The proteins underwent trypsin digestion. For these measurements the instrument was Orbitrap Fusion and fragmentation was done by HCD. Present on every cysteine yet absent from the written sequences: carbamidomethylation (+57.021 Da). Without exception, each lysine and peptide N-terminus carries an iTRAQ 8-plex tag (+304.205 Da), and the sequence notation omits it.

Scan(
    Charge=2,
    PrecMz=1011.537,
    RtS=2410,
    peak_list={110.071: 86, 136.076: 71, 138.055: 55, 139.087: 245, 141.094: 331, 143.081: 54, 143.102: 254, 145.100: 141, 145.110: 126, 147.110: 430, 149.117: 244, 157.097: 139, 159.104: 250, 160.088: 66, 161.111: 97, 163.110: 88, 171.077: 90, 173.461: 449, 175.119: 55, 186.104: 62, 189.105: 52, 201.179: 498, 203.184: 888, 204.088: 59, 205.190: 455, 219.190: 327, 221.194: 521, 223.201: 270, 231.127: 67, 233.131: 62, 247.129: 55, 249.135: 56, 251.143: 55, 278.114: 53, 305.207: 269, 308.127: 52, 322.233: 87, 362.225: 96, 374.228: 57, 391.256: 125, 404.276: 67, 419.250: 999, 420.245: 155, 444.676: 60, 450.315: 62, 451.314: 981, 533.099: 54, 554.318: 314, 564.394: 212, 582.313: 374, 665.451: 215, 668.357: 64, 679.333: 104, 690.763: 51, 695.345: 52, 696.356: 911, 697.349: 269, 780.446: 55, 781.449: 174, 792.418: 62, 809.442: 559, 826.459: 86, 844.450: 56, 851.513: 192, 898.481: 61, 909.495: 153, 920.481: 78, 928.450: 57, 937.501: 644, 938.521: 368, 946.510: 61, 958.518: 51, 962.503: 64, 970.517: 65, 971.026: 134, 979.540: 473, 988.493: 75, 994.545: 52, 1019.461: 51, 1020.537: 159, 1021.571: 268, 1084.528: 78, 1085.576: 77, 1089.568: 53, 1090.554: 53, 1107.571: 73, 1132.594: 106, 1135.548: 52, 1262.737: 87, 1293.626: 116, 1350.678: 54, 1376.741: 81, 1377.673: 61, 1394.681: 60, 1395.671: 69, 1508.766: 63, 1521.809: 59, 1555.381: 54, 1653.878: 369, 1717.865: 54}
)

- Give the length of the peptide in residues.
  12 residues.

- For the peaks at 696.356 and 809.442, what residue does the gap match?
  The residue mass of leucine or isoleucine (L/I) is 113.084, which matches the gap of 113.086.

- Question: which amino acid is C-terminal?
  Lysine, K.

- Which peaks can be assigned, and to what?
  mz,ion
451.314,y1
564.394,y2
665.451,y3
851.513,y5
938.521,y6
1085.576,y7
419.250,b1
582.313,b2
696.356,b3
809.442,b4
937.501,b5
1084.528,b6
1021.571,y7-CH4SO
679.333,b3-NH3
792.418,b4-NH3
920.481,b5-NH3
1020.537,b6-CH4SO
1107.571,b7-CH4SO
1293.626,b9-CH4SO
1394.681,b10-CH4SO
391.256,a1
554.318,a2
668.357,a3
781.449,a4
979.540,precursor-CH4SO^2
136.076,immonium Y
305.207,tag ion

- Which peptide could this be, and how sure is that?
  * NYNLQM[+15.9949]SGETLK (secure, 99%)

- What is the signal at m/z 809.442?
  m/z 809.442 is labelled b4, which refers to the first 4 residues (NYNL), charge 1+.